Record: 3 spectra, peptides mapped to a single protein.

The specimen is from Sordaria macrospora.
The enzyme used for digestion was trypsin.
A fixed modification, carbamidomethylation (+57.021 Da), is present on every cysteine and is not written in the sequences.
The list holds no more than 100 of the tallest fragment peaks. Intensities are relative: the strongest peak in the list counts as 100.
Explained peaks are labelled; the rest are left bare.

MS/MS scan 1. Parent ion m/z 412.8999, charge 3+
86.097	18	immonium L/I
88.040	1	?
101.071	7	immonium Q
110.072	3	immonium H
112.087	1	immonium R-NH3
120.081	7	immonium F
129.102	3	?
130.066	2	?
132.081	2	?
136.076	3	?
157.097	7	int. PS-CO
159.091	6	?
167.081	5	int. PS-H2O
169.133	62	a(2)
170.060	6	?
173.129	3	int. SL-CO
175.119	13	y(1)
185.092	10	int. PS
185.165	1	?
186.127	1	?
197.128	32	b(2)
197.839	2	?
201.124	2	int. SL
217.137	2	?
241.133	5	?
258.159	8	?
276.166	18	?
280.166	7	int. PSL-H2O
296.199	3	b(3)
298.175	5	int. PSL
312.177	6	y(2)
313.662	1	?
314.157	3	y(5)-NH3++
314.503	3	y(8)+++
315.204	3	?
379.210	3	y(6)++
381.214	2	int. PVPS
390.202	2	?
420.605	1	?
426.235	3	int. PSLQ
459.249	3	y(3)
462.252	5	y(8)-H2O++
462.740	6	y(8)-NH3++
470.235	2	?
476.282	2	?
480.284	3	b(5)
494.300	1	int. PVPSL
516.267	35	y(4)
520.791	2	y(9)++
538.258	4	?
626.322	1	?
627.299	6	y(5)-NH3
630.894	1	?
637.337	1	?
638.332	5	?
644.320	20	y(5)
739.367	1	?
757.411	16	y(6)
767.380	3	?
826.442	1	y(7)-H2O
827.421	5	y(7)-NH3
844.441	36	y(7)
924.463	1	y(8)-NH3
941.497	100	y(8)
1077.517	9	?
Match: VPVPSLQGFHR, probability 99%

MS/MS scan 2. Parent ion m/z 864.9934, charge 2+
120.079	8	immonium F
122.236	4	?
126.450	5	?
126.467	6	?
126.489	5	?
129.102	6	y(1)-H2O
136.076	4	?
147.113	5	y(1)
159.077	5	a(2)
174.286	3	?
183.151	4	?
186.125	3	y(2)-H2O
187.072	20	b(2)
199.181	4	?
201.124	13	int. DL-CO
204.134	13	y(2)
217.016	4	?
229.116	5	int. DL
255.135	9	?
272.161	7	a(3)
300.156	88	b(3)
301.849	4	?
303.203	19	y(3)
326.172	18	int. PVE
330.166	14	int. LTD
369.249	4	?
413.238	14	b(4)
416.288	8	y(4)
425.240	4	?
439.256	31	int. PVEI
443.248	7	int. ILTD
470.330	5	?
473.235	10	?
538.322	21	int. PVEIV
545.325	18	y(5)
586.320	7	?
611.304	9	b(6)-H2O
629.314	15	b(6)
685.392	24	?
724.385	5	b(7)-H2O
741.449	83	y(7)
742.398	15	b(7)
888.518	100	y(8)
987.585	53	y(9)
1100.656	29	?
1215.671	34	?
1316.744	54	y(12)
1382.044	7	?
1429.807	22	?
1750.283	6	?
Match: DAILTDLVFPVEIVGK, probability 99%

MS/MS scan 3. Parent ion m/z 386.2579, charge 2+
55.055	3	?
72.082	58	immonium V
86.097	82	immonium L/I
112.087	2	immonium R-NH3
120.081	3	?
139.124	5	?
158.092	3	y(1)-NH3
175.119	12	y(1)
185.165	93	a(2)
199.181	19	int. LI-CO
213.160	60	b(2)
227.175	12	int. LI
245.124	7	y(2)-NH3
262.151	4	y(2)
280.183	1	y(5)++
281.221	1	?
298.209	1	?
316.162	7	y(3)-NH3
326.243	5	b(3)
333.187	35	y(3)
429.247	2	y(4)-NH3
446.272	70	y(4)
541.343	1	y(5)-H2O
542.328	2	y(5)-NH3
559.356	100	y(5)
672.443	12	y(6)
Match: VLILASR, probability 99%

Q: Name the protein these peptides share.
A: 40S ribosomal protein S7 (SMACR_06672, A0A8S8ZP33).

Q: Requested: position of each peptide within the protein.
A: VPVPSLQGFHR (68-78), VLILASR (96-102), DAILTDLVFPVEIVGK (133-148).

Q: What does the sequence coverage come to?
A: Sequence coverage: 34/202 residues, 17%.